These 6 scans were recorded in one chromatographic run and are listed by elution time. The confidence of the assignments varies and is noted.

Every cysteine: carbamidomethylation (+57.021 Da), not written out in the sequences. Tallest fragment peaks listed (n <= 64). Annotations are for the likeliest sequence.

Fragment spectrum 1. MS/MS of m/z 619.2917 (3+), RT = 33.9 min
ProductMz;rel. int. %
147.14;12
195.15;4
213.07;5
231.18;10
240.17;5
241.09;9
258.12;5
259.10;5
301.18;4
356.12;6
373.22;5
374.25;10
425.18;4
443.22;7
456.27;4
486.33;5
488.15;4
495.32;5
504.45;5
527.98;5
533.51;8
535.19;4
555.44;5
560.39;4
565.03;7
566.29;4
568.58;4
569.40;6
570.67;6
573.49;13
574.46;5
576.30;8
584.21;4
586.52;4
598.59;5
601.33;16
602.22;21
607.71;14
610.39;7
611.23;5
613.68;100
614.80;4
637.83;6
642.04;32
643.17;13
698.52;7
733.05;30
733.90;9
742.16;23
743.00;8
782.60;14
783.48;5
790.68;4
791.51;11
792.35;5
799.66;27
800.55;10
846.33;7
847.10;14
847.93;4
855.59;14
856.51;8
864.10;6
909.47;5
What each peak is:
* 147.14 = y1+ +K
* 573.49 = y9++
* 642.04 = y10++ +H
* 698.52 = y11++ +L
* 533.51 = y13+++ +DS
* 864.10 = y14++ +E
* 607.71 = b9++
* 791.51 = b13++
* 855.59 = b14++ +Q
* 241.09 = b2-H2O+
* 443.22 = b4-H2O+
* 782.60 = b13-H2O++
* 231.18 = a2+ or b4++
* 374.25 = y3+ or b3+
* 733.05 = b12-H2O++ or y12-H2O++
* 742.16 = y12++ or b12++
* 799.66 = y13++ or y7+
* 613.68 = prec-H2O+++
Top hit: EEDSLHW[+31.9898]QRPGDVQK (85%) / something else (15%)
Backbone bonds with an ion: 8 of 14
Observed mass: 1854.853 Da

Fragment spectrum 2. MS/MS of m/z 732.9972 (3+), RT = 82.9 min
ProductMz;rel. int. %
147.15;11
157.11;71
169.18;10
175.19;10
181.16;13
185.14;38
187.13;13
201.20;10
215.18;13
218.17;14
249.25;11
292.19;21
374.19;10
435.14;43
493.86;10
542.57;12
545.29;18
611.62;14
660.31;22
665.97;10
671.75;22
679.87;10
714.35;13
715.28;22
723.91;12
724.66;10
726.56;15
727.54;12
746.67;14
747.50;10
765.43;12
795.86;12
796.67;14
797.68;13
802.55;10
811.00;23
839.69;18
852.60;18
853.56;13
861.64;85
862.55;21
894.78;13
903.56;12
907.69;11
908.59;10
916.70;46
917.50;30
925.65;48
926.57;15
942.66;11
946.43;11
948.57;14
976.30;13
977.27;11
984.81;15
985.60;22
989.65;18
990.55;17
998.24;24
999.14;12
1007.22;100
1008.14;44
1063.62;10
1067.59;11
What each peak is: none
Top hit: unassigned
Observed mass: 2195.970 Da

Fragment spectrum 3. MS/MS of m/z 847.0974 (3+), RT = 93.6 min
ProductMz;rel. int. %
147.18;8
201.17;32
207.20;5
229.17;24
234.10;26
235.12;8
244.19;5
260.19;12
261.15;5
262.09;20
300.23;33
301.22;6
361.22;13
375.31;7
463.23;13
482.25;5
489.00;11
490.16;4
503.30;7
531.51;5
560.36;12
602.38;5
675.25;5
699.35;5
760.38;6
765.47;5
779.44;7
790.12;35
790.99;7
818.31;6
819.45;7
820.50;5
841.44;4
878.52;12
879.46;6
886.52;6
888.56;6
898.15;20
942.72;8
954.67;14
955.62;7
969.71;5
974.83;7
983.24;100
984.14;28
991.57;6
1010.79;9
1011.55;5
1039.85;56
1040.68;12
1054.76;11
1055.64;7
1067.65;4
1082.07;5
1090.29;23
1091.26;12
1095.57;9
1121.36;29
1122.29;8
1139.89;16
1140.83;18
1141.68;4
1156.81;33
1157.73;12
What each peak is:
* 147.18 = y1+ +K
* 260.19 = y2+ +L
* 375.31 = y3+ +D
* 503.30 = y4+ +Q
* 602.38 = y5+ +V
* 765.47 = y6+ +Y
* 878.52 = y7+ +L
* 942.72 = y16++
* 1054.76 = y18++ +SH
* 1090.29 = y19++ +A
* 1139.89 = y20++ +V
* 262.09 = b2+ +NF
* 361.22 = b3+ +V
* 1067.65 = b10+
* 969.71 = b17++
* 1140.83 = b20++ +VQD
* 244.19 = b2-H2O+
* 234.10 = a2+
* 879.46 = y7+ M+1
Top hit: NFVASHIANILNSEELYVQDLK plus a sodium ion in place of a proton (+21.982 Da), site not determined (90%)
Observed mass: 2538.270 Da

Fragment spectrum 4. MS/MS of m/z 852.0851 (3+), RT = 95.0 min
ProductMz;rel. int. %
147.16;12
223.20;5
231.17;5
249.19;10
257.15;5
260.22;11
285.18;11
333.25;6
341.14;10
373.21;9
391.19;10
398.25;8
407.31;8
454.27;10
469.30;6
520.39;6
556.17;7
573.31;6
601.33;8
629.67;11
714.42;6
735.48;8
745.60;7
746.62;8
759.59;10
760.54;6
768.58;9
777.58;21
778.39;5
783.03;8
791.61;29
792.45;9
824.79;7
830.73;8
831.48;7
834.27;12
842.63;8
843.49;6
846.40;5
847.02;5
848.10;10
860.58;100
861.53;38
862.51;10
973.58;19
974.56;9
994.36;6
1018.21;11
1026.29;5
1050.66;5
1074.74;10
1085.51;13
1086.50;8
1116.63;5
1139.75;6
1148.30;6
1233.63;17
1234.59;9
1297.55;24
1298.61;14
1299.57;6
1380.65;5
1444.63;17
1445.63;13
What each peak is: none
Top hit: none found
Observed mass: 2553.233 Da

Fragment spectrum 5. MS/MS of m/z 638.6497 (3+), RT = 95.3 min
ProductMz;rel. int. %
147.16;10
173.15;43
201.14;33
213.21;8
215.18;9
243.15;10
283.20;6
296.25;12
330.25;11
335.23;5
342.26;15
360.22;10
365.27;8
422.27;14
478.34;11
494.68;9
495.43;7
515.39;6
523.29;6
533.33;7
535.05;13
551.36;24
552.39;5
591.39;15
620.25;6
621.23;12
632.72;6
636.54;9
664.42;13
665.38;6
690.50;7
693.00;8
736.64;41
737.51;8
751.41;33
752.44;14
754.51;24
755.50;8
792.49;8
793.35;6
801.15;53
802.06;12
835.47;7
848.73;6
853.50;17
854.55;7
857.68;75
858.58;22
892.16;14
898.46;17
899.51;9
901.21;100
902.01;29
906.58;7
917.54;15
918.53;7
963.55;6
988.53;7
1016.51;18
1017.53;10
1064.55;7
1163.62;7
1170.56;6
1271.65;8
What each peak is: none
Top hit: no reliable match
Observed mass: 1912.927 Da

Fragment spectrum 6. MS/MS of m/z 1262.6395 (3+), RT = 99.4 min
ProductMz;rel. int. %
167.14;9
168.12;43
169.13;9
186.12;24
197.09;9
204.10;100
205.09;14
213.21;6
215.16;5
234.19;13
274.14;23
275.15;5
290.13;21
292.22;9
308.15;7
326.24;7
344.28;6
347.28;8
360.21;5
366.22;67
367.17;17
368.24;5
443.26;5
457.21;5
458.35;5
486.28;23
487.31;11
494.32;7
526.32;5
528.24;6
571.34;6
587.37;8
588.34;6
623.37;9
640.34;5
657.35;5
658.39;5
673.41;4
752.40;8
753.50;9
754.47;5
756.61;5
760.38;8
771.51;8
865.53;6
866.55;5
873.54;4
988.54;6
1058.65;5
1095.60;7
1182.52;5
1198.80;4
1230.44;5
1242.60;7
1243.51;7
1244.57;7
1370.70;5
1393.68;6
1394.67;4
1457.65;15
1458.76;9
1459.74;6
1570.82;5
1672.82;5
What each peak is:
* 234.19 = y2+ +SK
* 347.28 = y3+ +L
* 494.32 = y4+ +F
* 623.37 = y5+ +E
* 752.40 = y6+ +E
* 865.53 = y7+ +L
* 1095.60 = y9+ +DD
* 1242.60 = y10+ +M[+15.9949]
* 1370.70 = y11+ +Q
* 1457.65 = y12+ +S
* 1570.82 = y13+ +L
* 215.16 = b2+ +LT
* 344.28 = b3+ +E
* 443.26 = b4+ +V
* 571.34 = b5+ +Q
* 771.51 = b7+ +SI
* 1244.57 = b12+
* 197.09 = b2-H2O+
* 326.24 = b3-H2O+
* 640.34 = b6-H2O+
* 753.50 = b7-H2O+
* 1243.51 = y10+ M+1
* 1458.76 = y12+ M+1
Top hit: LTEVQSIITATSANTELVLETLSQM[+15.9949]DDLEEFLSK with an M+1 precursor (98%)
Backbone bonds with an ion: 17 of 33
Observed mass: 3784.897 Da (M+1 peak)

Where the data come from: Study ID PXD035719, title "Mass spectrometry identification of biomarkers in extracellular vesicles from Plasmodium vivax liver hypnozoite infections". Sample details: material: plasma extracellular vesicles. Cleaved with trypsin. The measurements used Orbitrap Fusion Lumos as the mass spectrometer and HCD for fragmentation. Expect fragment mass errors of up to 0.5 m/z.